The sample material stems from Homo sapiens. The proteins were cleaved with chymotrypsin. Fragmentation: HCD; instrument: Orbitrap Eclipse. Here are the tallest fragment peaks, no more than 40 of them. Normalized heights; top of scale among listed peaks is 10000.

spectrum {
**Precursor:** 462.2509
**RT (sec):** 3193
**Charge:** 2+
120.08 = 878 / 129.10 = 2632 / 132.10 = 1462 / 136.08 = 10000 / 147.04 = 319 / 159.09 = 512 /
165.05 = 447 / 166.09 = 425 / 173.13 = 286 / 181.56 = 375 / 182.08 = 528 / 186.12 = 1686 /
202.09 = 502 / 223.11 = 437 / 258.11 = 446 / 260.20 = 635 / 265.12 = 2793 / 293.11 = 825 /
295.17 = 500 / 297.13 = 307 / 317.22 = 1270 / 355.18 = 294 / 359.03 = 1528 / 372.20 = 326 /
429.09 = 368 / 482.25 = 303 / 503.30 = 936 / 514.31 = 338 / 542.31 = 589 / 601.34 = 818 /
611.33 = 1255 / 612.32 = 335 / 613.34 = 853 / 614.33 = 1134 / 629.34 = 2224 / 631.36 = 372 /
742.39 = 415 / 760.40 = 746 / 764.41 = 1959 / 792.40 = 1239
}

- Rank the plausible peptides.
  1. NSRLASYL - 0.98

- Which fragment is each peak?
  132.10: y1, 136.08: Imm-Y, 295.17: y2, 514.31: a5, 542.31: b5, 601.34: a6, 611.33: b6-18, 629.34: b6, 764.41: a7, 792.40: b7